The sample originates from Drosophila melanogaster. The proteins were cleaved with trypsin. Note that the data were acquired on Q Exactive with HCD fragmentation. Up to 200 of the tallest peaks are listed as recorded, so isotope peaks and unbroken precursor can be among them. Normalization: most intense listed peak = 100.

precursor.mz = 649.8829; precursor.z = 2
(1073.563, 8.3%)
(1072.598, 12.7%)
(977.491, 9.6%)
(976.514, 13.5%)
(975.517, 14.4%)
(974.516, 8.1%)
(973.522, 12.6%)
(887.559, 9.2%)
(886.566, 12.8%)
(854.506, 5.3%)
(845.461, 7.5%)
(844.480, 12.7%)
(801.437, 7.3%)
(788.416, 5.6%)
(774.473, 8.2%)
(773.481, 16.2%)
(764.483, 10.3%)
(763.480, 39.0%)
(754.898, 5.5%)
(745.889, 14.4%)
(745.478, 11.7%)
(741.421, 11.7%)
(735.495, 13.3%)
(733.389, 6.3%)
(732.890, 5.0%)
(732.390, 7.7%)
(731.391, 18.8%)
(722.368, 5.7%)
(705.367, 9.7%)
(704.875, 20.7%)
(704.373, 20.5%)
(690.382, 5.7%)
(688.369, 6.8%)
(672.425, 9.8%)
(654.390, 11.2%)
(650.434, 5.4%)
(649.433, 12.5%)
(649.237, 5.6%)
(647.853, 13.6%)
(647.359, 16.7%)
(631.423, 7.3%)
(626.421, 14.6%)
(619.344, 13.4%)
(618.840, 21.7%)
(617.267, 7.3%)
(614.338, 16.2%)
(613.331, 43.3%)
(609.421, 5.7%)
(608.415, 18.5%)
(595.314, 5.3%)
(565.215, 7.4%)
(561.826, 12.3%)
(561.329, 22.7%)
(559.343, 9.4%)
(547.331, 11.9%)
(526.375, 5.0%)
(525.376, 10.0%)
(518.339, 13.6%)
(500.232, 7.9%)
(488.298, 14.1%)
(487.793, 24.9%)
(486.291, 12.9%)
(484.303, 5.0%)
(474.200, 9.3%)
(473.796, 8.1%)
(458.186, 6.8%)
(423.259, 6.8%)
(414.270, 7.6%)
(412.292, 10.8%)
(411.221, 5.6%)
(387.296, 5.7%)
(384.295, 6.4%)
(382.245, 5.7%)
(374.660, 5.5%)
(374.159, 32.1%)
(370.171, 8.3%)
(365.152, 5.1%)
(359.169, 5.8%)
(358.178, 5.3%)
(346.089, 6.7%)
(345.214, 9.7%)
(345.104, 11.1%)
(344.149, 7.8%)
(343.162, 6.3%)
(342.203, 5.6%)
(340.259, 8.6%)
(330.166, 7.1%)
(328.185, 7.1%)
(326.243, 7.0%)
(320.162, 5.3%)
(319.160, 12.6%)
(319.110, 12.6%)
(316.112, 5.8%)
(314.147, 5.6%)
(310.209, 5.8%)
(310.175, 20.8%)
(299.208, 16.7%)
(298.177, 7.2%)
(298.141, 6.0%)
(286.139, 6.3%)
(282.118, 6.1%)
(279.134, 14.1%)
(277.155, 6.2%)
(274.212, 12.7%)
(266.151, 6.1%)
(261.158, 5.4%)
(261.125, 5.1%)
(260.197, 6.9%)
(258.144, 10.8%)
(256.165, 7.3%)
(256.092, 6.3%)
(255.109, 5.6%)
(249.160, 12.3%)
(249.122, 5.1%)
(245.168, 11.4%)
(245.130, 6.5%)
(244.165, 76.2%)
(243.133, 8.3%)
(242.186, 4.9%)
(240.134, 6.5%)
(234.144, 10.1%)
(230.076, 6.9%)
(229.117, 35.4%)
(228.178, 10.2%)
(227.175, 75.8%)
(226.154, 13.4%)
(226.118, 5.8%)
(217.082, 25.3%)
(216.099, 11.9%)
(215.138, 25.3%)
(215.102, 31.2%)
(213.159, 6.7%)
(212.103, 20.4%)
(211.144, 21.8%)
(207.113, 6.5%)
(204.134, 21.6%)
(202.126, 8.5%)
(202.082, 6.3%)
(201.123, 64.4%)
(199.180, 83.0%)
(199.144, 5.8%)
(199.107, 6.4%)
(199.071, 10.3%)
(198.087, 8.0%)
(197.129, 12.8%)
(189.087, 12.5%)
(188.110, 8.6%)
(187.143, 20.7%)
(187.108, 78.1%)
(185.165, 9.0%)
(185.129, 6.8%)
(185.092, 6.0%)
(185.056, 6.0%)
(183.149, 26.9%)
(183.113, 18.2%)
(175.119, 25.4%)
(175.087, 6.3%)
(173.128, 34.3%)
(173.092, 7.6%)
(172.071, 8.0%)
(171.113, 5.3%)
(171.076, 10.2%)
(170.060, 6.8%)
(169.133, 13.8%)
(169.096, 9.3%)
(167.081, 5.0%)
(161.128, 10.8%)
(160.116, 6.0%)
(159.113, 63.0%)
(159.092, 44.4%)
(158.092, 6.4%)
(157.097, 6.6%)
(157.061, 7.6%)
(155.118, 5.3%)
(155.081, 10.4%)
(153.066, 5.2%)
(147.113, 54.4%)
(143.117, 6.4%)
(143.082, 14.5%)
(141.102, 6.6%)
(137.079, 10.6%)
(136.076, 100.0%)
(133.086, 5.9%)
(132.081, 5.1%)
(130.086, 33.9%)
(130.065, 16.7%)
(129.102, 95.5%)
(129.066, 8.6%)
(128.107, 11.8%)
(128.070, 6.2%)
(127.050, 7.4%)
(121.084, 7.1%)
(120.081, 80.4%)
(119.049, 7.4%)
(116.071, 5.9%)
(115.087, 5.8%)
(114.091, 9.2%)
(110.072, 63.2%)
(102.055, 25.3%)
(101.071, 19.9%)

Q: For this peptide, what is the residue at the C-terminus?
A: Lysine (K)

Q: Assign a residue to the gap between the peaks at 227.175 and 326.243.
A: The observed gap, 99.068, agrees with the residue mass of valine (V), 99.068.

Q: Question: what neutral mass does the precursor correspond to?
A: A neutral mass of 1297.751 Da follows from (m/z − 1.00728) × 2.

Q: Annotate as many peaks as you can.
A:
147.113  y1 +K
244.165  y2 +P
414.270  y4 +GI
731.391  y7 +TTD
844.480  y8 +I
973.522  y9 +E
1072.598  y10 +V
227.175  b2 +LL
326.243  b3 +V
129.102  y1-H2O
130.086  y1-NH3
226.154  y2-H2O
199.180  a2
102.055  imm(E)
228.178  b2 13C
245.168  y2 13C
732.390  y7 13C
733.389  y7 13C2

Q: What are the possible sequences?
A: LLVEITTDGIPK, probability 99%

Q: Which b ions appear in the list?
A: b2 and b3.

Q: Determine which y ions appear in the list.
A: y1, y2, y4, y7, y8, y9 and y10.